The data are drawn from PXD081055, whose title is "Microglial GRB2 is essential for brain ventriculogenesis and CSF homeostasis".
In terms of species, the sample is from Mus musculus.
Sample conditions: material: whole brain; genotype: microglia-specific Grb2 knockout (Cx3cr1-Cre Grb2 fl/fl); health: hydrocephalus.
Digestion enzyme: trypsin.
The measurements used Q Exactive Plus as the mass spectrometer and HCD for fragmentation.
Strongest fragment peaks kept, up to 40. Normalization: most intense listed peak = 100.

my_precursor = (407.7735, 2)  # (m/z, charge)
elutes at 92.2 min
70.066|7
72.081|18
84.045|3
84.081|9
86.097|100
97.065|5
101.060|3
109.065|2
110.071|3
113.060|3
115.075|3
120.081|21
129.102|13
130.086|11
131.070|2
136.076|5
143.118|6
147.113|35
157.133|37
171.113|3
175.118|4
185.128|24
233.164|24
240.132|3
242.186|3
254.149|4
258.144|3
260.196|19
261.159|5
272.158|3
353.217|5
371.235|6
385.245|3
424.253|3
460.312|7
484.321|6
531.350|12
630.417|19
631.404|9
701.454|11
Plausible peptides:
* LAVASLLK, almost certain, 99%
Modifications: none; Elemental formula: C38H71N9O10; Bond coverage: 6 of 7; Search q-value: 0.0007; Observed mass: 813.532 Da; Residues whose order the peaks leave open: S5-L6
Peak labels:
70.066|7 unassigned
72.081|18 V immonium
84.045|3 unassigned
84.081|9 K-NH3 immonium
86.097|100 L/I immonium
97.065|5 unassigned
101.060|3 unassigned
109.065|2 unassigned
110.071|3 unassigned
113.060|3 unassigned
115.075|3 unassigned
120.081|21 unassigned
129.102|13 y1-H2O
130.086|11 y1-NH3
131.070|2 unassigned
136.076|5 unassigned
143.118|6 int(AV-CO)
147.113|35 y1
157.133|37 a2
171.113|3 int(AV)
175.118|4 unassigned
185.128|24 b2
233.164|24 unassigned
240.132|3 int(VAS-H2O)
242.186|3 y2-H2O
254.149|4 int(ASL-H2O)
258.144|3 int(VAS)
260.196|19 y2
261.159|5 unassigned
272.158|3 int(ASL)
353.217|5 unassigned
371.235|6 unassigned
385.245|3 int(ASLL)
424.253|3 b5-H2O
460.312|7 y4
484.321|6 unassigned
531.350|12 y5
630.417|19 y6
631.404|9 unassigned
701.454|11 y7